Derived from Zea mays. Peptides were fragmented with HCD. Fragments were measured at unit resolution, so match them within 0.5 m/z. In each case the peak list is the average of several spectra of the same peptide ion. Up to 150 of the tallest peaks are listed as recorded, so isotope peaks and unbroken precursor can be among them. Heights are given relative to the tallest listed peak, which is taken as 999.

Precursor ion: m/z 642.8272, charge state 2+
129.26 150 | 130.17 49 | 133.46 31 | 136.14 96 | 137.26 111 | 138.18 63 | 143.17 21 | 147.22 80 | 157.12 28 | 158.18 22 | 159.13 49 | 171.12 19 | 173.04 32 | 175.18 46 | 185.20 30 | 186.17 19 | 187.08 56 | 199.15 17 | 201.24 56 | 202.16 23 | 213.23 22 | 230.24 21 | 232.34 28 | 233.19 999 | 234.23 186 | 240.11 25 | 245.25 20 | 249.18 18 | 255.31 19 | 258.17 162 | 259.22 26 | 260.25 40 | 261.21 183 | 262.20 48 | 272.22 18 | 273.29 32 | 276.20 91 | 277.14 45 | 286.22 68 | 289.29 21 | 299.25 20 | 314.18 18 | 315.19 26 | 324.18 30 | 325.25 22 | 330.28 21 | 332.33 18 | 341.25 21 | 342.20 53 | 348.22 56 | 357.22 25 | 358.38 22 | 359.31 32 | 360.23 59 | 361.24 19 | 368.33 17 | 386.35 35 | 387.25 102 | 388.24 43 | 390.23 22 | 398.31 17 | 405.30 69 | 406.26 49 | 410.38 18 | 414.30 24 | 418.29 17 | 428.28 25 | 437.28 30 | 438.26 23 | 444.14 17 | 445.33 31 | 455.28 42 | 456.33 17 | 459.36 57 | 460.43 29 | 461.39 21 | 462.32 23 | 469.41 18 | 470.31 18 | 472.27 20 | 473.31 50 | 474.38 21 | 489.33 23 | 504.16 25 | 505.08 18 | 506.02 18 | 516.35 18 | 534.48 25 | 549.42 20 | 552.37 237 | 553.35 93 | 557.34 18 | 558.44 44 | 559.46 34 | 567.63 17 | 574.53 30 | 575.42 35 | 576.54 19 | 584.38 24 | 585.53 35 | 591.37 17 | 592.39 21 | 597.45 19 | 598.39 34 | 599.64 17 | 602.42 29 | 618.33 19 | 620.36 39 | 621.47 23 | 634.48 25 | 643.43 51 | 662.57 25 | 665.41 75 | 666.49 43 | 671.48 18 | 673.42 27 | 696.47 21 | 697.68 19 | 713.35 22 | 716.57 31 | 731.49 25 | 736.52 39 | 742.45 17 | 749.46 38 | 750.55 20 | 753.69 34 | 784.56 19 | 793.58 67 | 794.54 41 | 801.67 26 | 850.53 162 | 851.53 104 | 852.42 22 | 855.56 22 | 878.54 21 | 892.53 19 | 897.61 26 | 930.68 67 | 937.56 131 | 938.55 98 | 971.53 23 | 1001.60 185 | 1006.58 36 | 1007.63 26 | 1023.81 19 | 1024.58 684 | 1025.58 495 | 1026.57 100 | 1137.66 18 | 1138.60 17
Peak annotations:
147.22 → y1+
276.20 → y2+
405.30 → y3+
552.37 → y4+
665.41 → y5+
736.52 → y6+
793.58 → y7+
850.53 → y8+
937.56 → y9+
1024.58 → y10+
261.21 → b2+
348.22 → b3+
620.36 → b7+
129.26 → y1-H2O+
258.17 → y2-H2O+
387.25 → y3-H2O+
1006.58 → y10-H2O+
330.28 → b3-H2O+
602.42 → b7-H2O+
233.19 → a2+
553.35 → y4+ M+1
666.49 → y5+ M+1
794.54 → y7+ M+1
851.53 → y8+ M+1
938.55 → y9+ M+1
1025.58 → y10+ M+1
Call: FISSGGAIFEEK
Estimated confidence: firm, 99%
Intensity explained: 52%
Bond coverage: 10 of 11
Residues the ladder does not order: F1-I2